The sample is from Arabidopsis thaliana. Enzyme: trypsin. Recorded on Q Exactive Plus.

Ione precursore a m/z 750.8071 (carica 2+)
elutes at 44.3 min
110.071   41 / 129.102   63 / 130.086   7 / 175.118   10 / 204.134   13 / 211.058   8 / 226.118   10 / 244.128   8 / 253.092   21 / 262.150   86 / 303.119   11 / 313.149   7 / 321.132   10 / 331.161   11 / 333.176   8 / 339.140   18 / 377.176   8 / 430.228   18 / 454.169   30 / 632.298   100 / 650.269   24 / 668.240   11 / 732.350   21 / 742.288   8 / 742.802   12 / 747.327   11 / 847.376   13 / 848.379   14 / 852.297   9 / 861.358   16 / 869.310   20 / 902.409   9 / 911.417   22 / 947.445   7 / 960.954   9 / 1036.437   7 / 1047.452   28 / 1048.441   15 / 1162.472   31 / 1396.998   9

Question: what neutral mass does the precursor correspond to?
Mass (neutral) 1499.600 Da, computed as (m/z − 1.00728) × 2.

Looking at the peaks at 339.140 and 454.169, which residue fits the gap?
Gap 115.029: aspartate (D), residue mass 115.027.

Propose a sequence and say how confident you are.
NSHDWNDPSADSR
Confidence: 99%

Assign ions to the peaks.
m/z 110.07: imm. H
m/z 175.12: y1
m/z 253.09: internal HD
m/z 262.15: y2
m/z 321.13: b3-H2O
m/z 339.14: b3
m/z 377.18: y3
m/z 454.17: b4
m/z 632.30: y6
m/z 650.27: y11^2+
m/z 742.29: precursor-NH3^2+
m/z 747.33: y7
m/z 869.31: b7
m/z 1047.45: y9
m/z 1162.47: y10

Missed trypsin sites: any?
Missed cleavages: none.